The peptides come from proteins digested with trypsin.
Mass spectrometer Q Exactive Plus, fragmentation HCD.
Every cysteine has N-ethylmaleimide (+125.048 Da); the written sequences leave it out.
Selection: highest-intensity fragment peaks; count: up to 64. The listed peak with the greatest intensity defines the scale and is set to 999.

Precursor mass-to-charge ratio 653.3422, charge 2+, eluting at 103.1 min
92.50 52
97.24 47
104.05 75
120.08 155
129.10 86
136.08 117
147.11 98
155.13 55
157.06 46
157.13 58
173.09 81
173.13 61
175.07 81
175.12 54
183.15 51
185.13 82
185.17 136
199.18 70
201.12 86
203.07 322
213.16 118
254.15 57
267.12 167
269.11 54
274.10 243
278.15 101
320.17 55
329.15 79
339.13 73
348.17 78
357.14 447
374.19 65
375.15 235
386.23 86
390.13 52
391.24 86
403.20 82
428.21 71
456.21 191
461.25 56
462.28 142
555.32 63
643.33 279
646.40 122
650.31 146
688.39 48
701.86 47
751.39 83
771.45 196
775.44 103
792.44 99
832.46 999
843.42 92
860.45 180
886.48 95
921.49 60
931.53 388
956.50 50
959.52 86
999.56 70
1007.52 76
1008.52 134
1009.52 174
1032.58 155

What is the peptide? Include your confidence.
SDATVGEAIALMK (almost certain, 99%)

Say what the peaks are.
- 832.46: y(8)
- 357.14: b(4)-H2O
- 931.53: y(9)
- 203.07: b(2)
- 274.10: b(3)
- 375.15: b(4)
- 456.21: b(5)-H2O
- 1032.58: y(10)
- 462.28: y(4)
- 646.40: y(6)
- 775.44: y(7)
- 278.15: y(2)
- 147.11: y(1)
- 201.12: internal TV
- 129.10: y(1)-H2O
- 391.24: y(3)
- 185.13: internal AI
- 173.09: internal AT
- 175.07: a(2)
- 104.05: imm. M
- 173.13: internal TV-CO
- 157.13: internal AI-CO